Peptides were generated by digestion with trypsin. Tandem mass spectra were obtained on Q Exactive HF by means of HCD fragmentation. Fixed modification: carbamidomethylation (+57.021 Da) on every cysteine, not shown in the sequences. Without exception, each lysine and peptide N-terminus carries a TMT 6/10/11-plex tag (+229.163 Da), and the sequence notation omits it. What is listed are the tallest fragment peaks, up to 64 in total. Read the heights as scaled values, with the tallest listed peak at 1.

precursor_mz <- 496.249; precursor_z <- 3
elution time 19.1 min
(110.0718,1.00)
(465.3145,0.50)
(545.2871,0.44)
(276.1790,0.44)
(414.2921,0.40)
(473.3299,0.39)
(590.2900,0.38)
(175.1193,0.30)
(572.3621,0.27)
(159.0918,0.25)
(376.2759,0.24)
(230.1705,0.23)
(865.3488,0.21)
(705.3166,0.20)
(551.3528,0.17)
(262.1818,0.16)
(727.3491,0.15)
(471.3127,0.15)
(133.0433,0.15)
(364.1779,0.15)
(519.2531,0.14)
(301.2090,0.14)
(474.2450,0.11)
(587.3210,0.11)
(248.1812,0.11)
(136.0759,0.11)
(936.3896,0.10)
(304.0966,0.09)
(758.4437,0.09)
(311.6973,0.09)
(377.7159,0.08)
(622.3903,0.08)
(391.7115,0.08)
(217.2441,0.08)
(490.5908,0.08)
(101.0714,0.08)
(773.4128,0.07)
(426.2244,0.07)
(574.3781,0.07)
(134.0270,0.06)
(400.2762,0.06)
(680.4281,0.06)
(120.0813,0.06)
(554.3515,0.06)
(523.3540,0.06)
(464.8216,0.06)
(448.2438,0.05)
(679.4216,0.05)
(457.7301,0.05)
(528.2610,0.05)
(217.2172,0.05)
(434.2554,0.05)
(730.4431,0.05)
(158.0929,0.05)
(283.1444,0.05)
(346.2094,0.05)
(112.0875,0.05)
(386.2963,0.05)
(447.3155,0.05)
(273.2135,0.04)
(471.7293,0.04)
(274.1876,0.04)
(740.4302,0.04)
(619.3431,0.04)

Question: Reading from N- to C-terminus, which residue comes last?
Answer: Arginine, written R.

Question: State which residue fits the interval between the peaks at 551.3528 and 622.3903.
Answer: The peaks are 71.0375 apart, matching alanine (A) with residue mass 71.0371.

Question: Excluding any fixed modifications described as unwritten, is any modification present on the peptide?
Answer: Negative.

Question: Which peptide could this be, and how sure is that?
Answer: ALHACCPICR
Probability: 0.99

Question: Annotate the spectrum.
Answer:
* 110.0718 = immonium H
* 545.2871 = y4
* 276.1790 = b3++
* 414.2921 = b2
* 175.1193 = y1
* 230.1705 = cleaved tag
* 865.3488 = y6
* 705.3166 = y5
* 551.3528 = b3
* 133.0433 = immonium C(cam)
* 301.2090 = b1
* 936.3896 = y7
* 311.6973 = b4++
* 622.3903 = b4
* 391.7115 = b5++
* 523.3540 = a3
* 528.2610 = y4-NH3
* 158.0929 = y1-NH3
* 112.0875 = immonium R-NH3
* 386.2963 = a2
* 273.2135 = a1
* 471.7293 = b6++
Another precursor seems to contribute: AVATWHANTER, charge 3, m/z 495.60; its peaks: b2 400.2762, b3 471.3127, y4 519.2531, b4 572.3621, y5 590.2900, y6 727.3491, b5 758.4437